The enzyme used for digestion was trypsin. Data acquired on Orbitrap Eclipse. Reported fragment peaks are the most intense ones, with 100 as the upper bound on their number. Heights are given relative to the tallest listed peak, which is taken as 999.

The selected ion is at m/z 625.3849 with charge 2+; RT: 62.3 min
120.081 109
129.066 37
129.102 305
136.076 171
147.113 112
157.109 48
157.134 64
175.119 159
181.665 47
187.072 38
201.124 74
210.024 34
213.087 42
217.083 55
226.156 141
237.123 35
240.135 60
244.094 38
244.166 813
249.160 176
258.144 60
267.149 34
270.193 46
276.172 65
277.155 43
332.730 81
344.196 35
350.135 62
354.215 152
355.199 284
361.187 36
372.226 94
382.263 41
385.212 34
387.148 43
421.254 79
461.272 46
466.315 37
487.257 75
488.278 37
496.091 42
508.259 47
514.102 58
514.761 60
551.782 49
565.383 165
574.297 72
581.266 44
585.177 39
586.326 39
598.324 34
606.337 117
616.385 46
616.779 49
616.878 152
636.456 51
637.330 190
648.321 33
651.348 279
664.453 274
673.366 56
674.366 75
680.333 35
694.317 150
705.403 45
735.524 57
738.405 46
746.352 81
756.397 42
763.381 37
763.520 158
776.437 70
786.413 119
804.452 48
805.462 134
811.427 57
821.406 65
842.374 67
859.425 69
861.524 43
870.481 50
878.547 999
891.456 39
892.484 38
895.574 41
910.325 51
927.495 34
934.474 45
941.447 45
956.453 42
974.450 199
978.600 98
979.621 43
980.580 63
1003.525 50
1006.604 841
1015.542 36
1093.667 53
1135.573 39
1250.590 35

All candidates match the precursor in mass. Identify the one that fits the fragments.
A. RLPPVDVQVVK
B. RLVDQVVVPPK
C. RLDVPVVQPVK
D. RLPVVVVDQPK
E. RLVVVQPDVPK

D fits best. How many b and y ions match? 4 for A, 6 for B, 4 for C, 16 for D and 6 for E.

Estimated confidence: confident
Fragment ions: [(878.547, "b8"), (1006.604, "b9"), (244.166, "y2"), (129.102, "y1-H2O"), (355.199, "y3-NH3"), (664.453, "b6"), (565.383, "b5"), (763.520, "b7"), (616.878, "p-NH3(2+)"), (354.215, "y3-H2O"), (226.156, "y2-H2O"), (147.113, "y1"), (372.226, "y3"), (332.730, "b6(2+)"), (487.257, "y4"), (980.580, "y9"), (735.524, "a7"), (1093.667, "y10"), (636.456, "a6"), (270.193, "b2"), (616.385, "p-H2O(2+)"), (861.524, "b8-NH3"), (382.263, "b7(2+)"), (586.326, "y5"), (244.094, "DQ internal"), (466.315, "b4")]